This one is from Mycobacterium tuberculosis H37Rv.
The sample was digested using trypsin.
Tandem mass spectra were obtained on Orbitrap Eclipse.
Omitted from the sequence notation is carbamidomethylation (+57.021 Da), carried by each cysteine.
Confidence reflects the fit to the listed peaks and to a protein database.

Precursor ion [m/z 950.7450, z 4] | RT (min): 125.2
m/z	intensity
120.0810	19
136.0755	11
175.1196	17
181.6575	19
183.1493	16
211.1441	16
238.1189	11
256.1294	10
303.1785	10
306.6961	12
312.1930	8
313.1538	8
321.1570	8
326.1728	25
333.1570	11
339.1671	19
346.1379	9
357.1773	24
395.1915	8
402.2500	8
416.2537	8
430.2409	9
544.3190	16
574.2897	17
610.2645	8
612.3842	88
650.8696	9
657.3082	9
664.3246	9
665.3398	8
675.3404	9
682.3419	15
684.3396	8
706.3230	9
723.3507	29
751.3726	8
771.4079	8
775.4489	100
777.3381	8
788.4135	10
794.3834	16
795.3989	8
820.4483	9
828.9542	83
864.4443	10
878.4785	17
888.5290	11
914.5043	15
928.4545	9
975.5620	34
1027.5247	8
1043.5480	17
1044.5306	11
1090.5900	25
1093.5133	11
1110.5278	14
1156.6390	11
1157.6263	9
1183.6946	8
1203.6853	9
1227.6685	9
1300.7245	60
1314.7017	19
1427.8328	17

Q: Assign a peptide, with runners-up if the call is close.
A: AFNYNLATSQPITFDTLFVPGTTPLDSIYPIVQR, probability 0.99

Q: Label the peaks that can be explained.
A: [(775.45, "y6"), (612.38, "y5"), (828.95, "y15^2"), (1300.72, "y11"), (975.56, "y8"), (723.35, "b6"), (326.17, "int(PLD)"), (1090.59, "y9"), (357.18, "int(PGTT)"), (120.08, "Imm-F"), (175.12, "y1"), (574.29, "int(PITFD)"), (878.48, "y16^2"), (794.38, "b7"), (183.15, "int(PI-28)"), (211.14, "int(PI)"), (1110.53, "b10"), (306.70, "y5^2"), (888.53, "y7"), (238.12, "int(PGT-18)"), (333.16, "b3"), (136.08, "Imm-Y"), (1093.51, "b10-17"), (256.13, "int(PGT)"), (303.18, "y2"), (706.32, "b6-17"), (820.45, "y15-17^2"), (1203.69, "y10"), (675.34, "int(PITFDT)"), (650.87, "y11^2"), (402.25, "y3"), (313.15, "int(SQP)"), (610.26, "b5"), (312.19, "int(PIT)")]

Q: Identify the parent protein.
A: Esterase Rv3036c (TB22.2, I6YF08), residues 130 to 163.

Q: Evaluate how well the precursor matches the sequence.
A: Since the calculated m/z is 950.7450, the error works out to 0.0 ppm.